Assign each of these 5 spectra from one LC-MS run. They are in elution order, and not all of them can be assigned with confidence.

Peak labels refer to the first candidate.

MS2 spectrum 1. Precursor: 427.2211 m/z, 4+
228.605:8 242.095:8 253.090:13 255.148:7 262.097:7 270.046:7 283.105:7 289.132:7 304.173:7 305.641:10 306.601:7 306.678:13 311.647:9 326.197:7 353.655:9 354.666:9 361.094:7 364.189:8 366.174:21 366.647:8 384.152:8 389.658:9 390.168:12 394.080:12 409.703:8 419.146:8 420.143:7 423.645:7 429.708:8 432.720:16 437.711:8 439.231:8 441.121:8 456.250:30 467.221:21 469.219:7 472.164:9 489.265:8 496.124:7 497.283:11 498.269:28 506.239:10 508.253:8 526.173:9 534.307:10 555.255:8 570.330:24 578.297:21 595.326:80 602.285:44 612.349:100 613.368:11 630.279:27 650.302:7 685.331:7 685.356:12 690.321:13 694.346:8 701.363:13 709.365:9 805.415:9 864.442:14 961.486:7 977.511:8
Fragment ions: none
Possible identities: no reliable match

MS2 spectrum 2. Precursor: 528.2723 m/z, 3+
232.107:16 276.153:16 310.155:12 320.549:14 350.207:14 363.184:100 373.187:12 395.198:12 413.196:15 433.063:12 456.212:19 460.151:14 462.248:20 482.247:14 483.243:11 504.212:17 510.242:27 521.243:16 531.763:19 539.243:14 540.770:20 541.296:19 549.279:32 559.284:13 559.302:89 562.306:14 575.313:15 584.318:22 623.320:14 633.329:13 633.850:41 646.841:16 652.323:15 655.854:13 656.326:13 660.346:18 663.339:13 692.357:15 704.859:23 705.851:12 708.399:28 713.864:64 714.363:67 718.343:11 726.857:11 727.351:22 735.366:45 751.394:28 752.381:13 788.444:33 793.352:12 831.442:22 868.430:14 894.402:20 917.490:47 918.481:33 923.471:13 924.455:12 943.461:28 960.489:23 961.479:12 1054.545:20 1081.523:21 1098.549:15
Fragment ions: 276.153 y2; 363.184 y3; 462.248 y4; 559.302 y5; 660.346 y6; 831.442 y7; 960.489 y8; 549.279 y9^2; 735.366 y12^2; 373.187 b3; 623.320 b5; 923.471 b7; 541.296 y5-18; 943.461 y8-17; 540.770 y9-17^2; 646.841 y11-17^2; 726.857 y12-17^2; 413.196 internal PVSE; 510.242 internal C[+57.0215]VLH
Possible identities:
- LC[+57.0215]VLHEK[+43.0058]TPVSEK	0.80
- [+43.0058]-LC[+57.0215]VLHEKTPVSEK	0.05

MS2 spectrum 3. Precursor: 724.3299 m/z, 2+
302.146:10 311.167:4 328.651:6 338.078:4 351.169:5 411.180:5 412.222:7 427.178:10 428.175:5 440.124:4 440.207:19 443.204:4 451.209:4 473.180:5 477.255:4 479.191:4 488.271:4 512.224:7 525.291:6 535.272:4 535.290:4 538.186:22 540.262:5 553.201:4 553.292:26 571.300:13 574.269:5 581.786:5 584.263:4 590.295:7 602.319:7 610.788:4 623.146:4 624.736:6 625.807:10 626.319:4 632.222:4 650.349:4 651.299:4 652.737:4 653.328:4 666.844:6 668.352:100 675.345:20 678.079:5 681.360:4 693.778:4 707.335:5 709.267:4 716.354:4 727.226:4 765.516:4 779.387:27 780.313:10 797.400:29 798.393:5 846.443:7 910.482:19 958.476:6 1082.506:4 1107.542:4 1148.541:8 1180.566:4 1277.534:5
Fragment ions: 571.300 y5; 668.352 y6; 797.400 y7; 910.482 y8; 538.186 b5; 780.313 b7; 650.349 y6-18; 590.295 y11-98^2; 625.807 y12-98^2; 311.167 b4-98; 440.207 b5-98; 553.292 b6-98; 779.387 b8-98; 675.345 parent-98^2
Possible identities:
- VAS[+79.9663]AEIEPPPTEK	0.98

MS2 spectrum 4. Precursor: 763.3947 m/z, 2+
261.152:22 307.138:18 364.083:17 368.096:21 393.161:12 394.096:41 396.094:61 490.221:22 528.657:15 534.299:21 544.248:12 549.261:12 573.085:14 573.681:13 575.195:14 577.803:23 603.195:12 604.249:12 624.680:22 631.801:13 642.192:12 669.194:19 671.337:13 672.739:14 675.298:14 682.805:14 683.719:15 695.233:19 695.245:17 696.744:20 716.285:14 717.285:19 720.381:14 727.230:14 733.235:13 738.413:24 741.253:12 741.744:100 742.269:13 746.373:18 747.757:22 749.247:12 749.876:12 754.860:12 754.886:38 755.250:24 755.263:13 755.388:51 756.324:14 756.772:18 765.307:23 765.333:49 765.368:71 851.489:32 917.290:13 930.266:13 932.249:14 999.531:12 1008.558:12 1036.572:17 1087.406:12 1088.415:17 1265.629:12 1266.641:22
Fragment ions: 261.152 y2; 490.221 y4; 675.298 y6; 738.413 b6; 851.489 b7; 1036.572 b9; 1265.629 b11; 1266.641 y11-17; 754.886 parent-17^2; 755.388 parent-17^2 13C
Possible identities:
- EIERPILGQNDNK	0.35

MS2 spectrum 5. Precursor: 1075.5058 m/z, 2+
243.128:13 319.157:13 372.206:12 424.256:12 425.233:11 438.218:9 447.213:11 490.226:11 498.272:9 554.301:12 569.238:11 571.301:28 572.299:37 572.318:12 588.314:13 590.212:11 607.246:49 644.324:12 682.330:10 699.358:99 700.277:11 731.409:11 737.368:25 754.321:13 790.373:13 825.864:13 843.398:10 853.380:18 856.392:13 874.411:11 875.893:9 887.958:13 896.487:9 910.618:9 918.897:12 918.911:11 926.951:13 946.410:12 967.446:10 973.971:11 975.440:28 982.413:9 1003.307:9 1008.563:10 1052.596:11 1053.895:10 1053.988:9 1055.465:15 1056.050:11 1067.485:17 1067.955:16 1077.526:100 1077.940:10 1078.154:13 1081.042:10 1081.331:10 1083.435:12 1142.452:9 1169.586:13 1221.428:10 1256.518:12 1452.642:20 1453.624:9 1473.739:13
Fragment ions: 607.246 y4; 754.321 y5; 853.380 y6; 1142.452 y8; 790.373 y12^2; 918.911 y14^2; 975.440 y15^2; 571.301 b5; 699.358 b6; 1008.563 b9; 425.233 b4-18; 682.330 b6-17
Possible identities:
- TVIEQQPVLC[+57.0215]EVFC[+57.0215]R[+0.9840]DR	0.20
- TVIEQQPVLC[+57.0215]EVFC[+57.0215]RDR[+0.9840]	0.15

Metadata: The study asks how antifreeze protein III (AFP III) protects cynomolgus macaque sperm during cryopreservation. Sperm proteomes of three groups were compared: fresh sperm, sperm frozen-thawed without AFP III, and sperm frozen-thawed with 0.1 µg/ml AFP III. Recorded for this sample: organism: Macaca fascicularis; material: sperm. Digestion of the proteins employed trypsin. Instrument | timsTOF Pro.